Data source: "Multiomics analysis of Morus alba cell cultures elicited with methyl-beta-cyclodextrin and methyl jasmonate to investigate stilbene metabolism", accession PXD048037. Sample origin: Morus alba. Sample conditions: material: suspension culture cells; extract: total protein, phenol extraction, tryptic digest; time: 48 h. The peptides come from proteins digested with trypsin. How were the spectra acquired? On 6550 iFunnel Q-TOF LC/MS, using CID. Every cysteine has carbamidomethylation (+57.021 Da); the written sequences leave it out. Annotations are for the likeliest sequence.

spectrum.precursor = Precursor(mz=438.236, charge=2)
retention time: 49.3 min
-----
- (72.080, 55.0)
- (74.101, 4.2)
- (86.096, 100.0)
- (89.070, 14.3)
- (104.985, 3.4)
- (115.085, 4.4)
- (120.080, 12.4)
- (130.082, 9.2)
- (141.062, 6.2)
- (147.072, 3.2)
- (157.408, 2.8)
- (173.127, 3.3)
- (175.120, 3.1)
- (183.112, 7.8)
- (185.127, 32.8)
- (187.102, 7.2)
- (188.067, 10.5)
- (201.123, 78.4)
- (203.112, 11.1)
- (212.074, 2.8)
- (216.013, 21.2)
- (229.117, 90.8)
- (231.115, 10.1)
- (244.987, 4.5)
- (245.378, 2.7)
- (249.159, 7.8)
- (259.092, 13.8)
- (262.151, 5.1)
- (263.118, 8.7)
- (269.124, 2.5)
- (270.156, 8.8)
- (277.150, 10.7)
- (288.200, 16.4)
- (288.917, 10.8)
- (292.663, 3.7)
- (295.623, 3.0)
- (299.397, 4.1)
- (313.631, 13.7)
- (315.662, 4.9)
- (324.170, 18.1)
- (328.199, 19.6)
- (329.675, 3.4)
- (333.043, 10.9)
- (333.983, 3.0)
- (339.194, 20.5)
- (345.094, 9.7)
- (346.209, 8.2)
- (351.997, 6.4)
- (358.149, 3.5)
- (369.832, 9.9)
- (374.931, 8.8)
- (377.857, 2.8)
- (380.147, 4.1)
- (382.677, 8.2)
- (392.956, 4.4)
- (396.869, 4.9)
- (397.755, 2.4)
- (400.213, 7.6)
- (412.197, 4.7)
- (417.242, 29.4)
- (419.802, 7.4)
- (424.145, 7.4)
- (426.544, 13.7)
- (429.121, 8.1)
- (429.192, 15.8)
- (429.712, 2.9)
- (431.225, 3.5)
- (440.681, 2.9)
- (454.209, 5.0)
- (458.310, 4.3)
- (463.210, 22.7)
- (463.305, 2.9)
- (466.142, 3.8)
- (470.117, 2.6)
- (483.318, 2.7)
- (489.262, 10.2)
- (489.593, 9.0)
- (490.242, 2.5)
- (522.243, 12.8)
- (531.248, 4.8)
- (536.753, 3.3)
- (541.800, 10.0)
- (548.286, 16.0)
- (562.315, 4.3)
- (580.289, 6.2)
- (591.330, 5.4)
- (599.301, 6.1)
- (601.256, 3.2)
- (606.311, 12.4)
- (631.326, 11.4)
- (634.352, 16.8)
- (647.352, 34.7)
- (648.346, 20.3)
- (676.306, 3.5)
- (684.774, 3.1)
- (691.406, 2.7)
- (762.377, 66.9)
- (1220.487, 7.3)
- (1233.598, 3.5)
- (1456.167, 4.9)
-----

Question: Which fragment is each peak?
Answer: 72.080 Imm-V | 86.096 Imm-L/I | 175.120 y1 | 201.123 a2 | 229.117 b2 | 231.115 VM internal | 288.200 y2 | 315.662 y5-NH3 2+ | 400.213 y3-NH3 | 417.242 y3 | 531.248 y4-NH3 | 548.286 y4 | 647.352 y5 | 762.377 y6

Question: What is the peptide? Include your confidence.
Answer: LDVMELR (very high)

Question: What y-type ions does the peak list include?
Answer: y1, y2, y3, y4, y5 and y6.

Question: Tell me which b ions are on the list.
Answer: b2.